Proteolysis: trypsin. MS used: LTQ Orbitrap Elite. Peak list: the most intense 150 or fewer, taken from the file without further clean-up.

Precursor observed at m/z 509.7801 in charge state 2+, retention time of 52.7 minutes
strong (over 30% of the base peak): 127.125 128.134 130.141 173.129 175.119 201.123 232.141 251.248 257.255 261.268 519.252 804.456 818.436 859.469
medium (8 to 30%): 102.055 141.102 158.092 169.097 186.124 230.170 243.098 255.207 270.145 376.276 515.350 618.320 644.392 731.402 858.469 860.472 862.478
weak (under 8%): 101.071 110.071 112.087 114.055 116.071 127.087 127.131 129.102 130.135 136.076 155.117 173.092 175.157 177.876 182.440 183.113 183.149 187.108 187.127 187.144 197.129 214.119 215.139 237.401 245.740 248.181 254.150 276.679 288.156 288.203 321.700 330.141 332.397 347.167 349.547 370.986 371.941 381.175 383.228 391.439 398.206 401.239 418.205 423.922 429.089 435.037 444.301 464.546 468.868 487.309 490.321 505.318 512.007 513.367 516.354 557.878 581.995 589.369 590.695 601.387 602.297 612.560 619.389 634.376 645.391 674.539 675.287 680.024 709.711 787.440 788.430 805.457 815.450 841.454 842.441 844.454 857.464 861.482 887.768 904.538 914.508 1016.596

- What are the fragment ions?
  m/z 175.12: y1 +R
m/z 232.14: y2 +G
m/z 347.17: y3 +D
m/z 418.21: y4 +A
m/z 519.25: y5 +T
m/z 618.32: y6 +V
m/z 731.40: y7 +I
m/z 818.44: y8 +S
m/z 201.12: b2 +TV
m/z 288.16: b3 +S
m/z 401.24: b4 +I
m/z 158.09: y1-NH3
m/z 330.14: y3-NH3
m/z 183.11: b2-H2O
m/z 270.15: b3-H2O
m/z 383.23: b4-H2O
m/z 173.13: a2
m/z 112.09: immonium R-NH3
m/z 127.13: tag reporter
m/z 127.13: tag reporter
m/z 128.13: tag reporter
m/z 130.14: tag reporter
m/z 130.14: tag reporter

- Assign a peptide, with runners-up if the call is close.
  - TVSIVTADGR 0.99

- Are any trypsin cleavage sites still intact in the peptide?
  There are none.